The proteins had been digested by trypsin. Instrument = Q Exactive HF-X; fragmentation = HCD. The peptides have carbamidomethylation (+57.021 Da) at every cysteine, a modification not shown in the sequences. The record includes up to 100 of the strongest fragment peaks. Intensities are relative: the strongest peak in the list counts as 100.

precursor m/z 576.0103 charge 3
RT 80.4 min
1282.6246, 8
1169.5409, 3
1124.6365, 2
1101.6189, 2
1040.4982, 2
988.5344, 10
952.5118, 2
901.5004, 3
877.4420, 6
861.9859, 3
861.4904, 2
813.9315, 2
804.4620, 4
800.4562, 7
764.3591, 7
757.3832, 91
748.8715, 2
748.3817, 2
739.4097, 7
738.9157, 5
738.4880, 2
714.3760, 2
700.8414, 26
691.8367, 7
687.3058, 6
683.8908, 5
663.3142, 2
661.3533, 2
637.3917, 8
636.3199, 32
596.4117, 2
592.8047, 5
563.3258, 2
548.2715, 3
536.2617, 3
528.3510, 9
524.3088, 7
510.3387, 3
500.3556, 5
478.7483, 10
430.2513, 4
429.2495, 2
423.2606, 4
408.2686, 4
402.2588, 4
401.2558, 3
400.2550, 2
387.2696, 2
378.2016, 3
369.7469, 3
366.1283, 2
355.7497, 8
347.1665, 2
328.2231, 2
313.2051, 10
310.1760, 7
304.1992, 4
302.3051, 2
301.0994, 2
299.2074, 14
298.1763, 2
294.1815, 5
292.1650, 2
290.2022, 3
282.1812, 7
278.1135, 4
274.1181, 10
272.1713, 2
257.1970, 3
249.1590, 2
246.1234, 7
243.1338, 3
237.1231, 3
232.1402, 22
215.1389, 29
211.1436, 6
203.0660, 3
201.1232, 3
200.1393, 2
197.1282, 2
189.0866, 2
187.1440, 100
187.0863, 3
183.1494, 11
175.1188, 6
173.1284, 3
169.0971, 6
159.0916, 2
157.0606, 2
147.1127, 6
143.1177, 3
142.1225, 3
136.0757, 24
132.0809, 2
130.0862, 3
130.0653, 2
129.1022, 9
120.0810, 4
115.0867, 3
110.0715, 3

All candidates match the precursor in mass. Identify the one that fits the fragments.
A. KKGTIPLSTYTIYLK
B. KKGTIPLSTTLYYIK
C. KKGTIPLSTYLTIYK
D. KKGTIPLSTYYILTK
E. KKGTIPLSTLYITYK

KKGTIPLSTYLTIYK, listed as C. b and y ions matched in the spectrum: 13 for A, 12 for B, 15 for C, 12 for D and 13 for E.

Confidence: near certain
Peak assignments: 136.0757: imm(Y); 313.2051: b6++; 988.5344: y8; 129.1022: b2++; 528.3510: b5; 637.3917: y5; 524.3088: y4; 310.1760: y2; 800.4562: y6; 147.1127: y1; 500.3556: a5; 304.1992: b6-H2O++; 423.2606: y3; 901.5004: y7; 510.3387: b5-H2O; 369.7469: b7++; 130.0862: y1-NH3; 257.1970: b2; 738.4880: b7; 1101.6189: y9; 292.1650: y2-H2O